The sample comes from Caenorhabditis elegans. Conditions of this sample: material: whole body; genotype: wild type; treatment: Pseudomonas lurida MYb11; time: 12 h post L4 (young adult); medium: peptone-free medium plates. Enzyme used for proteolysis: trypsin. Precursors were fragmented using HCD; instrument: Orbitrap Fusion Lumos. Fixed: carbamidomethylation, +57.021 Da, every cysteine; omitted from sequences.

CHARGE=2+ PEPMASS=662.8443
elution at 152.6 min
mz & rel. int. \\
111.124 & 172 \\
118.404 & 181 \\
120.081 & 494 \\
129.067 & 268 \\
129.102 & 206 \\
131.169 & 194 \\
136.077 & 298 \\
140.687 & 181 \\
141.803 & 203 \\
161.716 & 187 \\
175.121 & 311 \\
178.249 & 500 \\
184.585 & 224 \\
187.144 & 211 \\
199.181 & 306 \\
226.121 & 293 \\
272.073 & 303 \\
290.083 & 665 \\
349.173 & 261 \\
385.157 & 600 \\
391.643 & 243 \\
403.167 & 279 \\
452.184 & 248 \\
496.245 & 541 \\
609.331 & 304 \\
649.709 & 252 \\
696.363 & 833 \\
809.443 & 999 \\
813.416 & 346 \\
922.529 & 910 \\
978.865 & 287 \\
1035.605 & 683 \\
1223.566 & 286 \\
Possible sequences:
#1 ECILLSLFDSK (prob. 0.99)
PTMs: only the fixed ones; Formula: C59H97N13O19S; Explained intensity: 58%; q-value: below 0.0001; From protein: Putative neurobeachin homolog (sel-2, Q19317); Organism: Caenorhabditis elegans
Marked peaks: 120.081 (imm. F); 129.102 (y1-H2O); 272.073 (b2-H2O); 290.083 (b2); 349.173 (y3); 385.157 (b3-H2O); 403.167 (b3); 496.245 (y4); 609.331 (y5); 696.363 (y6); 809.443 (y7); 922.529 (y8); 1035.605 (y9)